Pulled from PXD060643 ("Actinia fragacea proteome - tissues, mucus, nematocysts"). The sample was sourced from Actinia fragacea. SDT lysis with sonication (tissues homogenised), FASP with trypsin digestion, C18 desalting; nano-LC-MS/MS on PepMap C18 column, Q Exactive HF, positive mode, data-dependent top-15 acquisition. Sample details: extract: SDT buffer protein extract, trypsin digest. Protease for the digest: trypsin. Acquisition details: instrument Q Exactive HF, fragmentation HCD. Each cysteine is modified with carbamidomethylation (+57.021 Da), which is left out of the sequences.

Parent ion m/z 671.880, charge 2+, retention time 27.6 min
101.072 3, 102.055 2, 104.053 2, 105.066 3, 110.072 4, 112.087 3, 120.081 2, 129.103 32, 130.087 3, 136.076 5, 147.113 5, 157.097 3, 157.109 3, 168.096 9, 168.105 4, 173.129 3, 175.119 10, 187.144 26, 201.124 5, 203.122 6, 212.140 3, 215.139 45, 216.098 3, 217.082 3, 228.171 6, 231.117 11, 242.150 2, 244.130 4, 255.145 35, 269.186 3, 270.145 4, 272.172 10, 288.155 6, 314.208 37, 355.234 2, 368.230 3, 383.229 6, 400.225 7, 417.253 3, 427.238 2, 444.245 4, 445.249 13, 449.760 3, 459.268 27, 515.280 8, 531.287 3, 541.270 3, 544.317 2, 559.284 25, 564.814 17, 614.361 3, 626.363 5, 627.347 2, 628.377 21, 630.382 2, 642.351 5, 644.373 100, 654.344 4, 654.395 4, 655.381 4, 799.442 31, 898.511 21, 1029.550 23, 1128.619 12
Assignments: y1 at 175.12; y4 at 459.27; y7 at 799.44; y7^2 at 400.23; y8 at 898.51; y8^2 at 449.76; y9 at 1029.55; y9^2 at 515.28; y10 at 1128.62; y10^2 at 564.81; b2 at 215.14; b3 at 314.21; b4 at 445.25; b5 at 544.32; y1-18 at 157.11; b4-18 at 427.24; b6-18 at 654.40; b6-17 at 655.38; a2 at 187.14; a4 at 417.25; internal GV-28 at 129.10; internal GV at 157.10; internal VM-28 at 203.12; internal VK at 228.17; internal VM at 231.12; Imm-Q at 101.07; Imm-M at 104.05; Imm-R-17 at 112.09
Match: TLVMVKPDGVQR, probability 99%
Formula: C58H103N17O17S | Backbone bonds with an ion: 6 of 11 | Observed mass: 1341.745 Da | Order taken from the database: T1-L2, K6-D8, G9-Q11